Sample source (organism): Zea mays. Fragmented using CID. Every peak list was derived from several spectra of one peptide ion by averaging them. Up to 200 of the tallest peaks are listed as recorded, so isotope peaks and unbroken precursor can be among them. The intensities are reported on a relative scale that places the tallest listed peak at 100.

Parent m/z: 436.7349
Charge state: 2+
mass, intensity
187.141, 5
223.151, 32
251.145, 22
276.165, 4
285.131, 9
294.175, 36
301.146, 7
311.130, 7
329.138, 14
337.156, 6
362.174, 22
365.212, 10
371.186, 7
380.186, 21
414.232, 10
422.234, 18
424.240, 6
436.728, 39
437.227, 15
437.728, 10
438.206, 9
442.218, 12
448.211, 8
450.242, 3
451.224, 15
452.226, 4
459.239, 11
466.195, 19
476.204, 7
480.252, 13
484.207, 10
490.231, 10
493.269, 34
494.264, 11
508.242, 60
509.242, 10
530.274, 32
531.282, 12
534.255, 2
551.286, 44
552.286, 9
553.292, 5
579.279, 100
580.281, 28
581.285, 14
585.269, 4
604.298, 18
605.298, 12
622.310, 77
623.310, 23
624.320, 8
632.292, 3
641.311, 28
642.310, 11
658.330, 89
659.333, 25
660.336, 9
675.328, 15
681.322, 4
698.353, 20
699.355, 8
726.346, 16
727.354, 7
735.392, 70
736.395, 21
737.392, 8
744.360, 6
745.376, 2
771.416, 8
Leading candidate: HIEAGAFK
Assignment confidence: confident
Molecular formula: C40H61N11O11
Intensity explained: 70%
Backbone bonds with an ion: 7 of 7
Labelled peaks: a_2 223.151 | b_2 251.145 | y_2-H2O 276.165 | y_2 294.175 | internal EAGA 329.138 | b_3-H2O 362.174 | y_3 365.212 | internal IEAG 371.186 | b_3 380.186 | y_4 422.234 | p^2 436.728 | p^2 iso1 437.227 | p^2 iso2 437.728 | b_4 451.224 | b_4 iso1 452.226 | a_5 480.252 | b_5-H2O 490.231 | y_5 493.269 | y_5 iso1 494.264 | b_5 508.242 | b_5 iso1 509.242 | a_6 551.286 | a_6 iso1 552.286 | a_6 iso2 553.292 | b_6 579.279 | b_6 iso1 580.281 | b_6 iso2 581.285 | y_6-H2O 604.298 | y_6-H2O iso1 605.298 | y_6 622.310 | y_6 iso1 623.310 | y_6 iso2 624.320 | a_7 698.353 | a_7 iso1 699.355 | b_7 726.346 | b_7 iso1 727.354 | y_7 735.392 | y_7 iso1 736.395 | y_7 iso2 737.392